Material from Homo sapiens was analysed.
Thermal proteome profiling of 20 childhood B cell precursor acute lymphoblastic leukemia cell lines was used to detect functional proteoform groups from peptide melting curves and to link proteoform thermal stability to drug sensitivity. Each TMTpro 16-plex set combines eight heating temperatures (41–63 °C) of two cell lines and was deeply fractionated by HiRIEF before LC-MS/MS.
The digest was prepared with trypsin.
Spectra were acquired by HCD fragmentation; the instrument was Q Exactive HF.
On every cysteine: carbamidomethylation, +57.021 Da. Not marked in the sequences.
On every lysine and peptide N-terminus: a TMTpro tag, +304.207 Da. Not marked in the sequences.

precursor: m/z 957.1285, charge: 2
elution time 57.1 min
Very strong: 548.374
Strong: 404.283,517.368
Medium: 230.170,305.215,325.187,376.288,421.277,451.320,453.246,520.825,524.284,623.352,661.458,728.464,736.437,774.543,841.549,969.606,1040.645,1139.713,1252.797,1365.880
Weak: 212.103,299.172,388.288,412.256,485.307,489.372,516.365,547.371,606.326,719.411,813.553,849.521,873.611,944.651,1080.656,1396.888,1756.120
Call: VLPNIQAVLLPK
Est. probability: 99%
Not ruled out: none
Mods: only the fixed ones
Molecular formula: C78[13C]14H159N17[15N]4O21
Monoisotopic mass: 1912.2370 Da
Cleavages seen: 10 of 11
Precursor neutral mass: 1912.242 Da
Specificity: one end was not made by the enzyme
Annotation: 451.320 (y1), 548.374 (y2), 661.458 (y3), 774.543 (y4), 873.611 (y5), 944.651 (y6), 1396.888 (y10), 404.283 (b1), 517.368 (b2), 728.464 (b4), 841.549 (b5), 969.606 (b6), 1040.645 (b7), 1139.713 (b8), 1252.797 (b9), 1365.880 (b10), 376.288 (a1), 489.372 (a2), 813.553 (a5), 212.103 (internal PN), 299.172 (internal QAV), 325.187 (internal LPN), 412.256 (internal IQAV), 453.246 (internal PNIQ), 524.284 (internal PNIQA), 623.352 (internal PNIQAV), 305.215 (intact tag)